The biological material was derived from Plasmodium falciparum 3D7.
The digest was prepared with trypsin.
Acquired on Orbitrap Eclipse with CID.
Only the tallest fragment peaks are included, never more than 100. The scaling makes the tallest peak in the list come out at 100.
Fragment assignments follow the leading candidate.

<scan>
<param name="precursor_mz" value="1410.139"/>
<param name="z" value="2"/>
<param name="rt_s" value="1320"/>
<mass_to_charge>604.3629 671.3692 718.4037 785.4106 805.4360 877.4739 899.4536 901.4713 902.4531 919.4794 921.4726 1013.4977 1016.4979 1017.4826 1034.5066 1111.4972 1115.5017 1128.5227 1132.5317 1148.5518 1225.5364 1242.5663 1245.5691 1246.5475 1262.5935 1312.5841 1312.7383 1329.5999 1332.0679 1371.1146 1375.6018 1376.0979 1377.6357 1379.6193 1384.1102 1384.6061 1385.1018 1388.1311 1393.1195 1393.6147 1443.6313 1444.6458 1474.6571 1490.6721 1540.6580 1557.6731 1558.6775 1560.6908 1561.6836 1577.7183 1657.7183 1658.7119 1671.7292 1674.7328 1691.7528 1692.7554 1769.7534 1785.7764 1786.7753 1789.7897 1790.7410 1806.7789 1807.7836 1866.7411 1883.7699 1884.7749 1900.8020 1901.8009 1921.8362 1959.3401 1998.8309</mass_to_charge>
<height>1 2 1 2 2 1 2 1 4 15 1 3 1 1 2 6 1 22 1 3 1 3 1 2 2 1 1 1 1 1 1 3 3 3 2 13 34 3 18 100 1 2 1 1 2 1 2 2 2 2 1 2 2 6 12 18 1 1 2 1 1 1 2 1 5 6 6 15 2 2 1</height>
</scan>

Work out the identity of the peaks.
- 604.3629: y3
- 671.3692: b4
- 718.4037: y4
- 785.4106: b5
- 805.4360: y5
- 899.4536: b6
- 901.4713: y6-H2O
- 902.4531: y6-NH3
- 919.4794: y6
- 1013.4977: b7
- 1016.4979: y7-H2O
- 1017.4826: y7-NH3
- 1034.5066: y7
- 1111.4972: b8-NH3
- 1128.5227: b8
- 1148.5518: y8
- 1225.5364: b9-NH3
- 1242.5663: b9
- 1245.5691: y9-NH3
- 1262.5935: y9
- 1329.5999: b10
- 1443.6313: b11
- 1444.6458: b11 M+1
- 1490.6721: y11
- 1540.6580: b12-NH3
- 1557.6731: b12
- 1558.6775: b12 M+1
- 1560.6908: y12-NH3
- 1561.6836: y12-NH3 M+1
- 1577.7183: y12
- 1671.7292: b13
- 1674.7328: y13-NH3
- 1691.7528: y13
- 1692.7554: y13 M+1
- 1785.7764: b14
- 1786.7753: b14 M+1
- 1806.7789: y14
- 1807.7836: y14 M+1
- 1883.7699: b15-NH3
- 1884.7749: b15-NH3 M+1
- 1900.8020: b15

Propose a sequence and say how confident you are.
(+229.16)-VNNNNNNDNSNNNNDNSNNNK(+229.16)
Estimated confidence: 0.99

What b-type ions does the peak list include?
b4, b5, b6, b7, b8, b9, b10, b11, b12, b13, b14 and b15.